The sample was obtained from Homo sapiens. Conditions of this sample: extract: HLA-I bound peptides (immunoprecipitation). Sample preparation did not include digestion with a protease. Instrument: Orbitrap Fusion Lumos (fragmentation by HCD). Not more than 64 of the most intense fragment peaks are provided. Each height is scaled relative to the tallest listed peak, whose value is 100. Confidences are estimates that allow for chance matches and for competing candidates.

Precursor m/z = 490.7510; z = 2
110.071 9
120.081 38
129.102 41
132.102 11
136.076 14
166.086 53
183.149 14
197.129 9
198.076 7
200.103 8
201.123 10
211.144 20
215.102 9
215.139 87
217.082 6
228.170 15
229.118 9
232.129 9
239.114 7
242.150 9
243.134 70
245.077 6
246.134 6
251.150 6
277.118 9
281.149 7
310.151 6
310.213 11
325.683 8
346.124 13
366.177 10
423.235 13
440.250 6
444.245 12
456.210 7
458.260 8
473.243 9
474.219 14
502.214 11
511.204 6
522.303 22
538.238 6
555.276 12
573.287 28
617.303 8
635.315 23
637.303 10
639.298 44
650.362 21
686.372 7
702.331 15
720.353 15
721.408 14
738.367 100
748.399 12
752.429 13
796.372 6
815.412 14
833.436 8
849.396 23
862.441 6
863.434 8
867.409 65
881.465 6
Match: LEDKSLEF - highly likely, 90%
Modifications: none; Elemental formula: C44H69N9O16; Error: +1.2 ppm; Intensity explained: 51%; Bonds covered: 5 of 7; Precursor neutral mass: 979.487 Da; Stretches of unproven order: D3-S5
Ion assignments: 120.081: immonium F | 166.086: y1 | 201.123: int. SL | 215.139: a2 | 217.082: int. ED-28 | 243.134: b2 | 245.077: int. ED | 277.118: y2-18 | 444.245: int. DKSL | 458.260: int. KSLE | 555.276: b5-18 | 573.287: b5 | 686.372: b6 | 720.353: y6-18 | 738.367: y6 | 815.412: b7 | 849.396: y7-18 | 867.409: y7
Probable second peptide in the scan: THALVQAQL/2 at m/z 490.78, with 132.102: y1 | 239.114: b2 | 310.151: b3 | 423.235: b4 | 522.303: b5 | 650.362: b6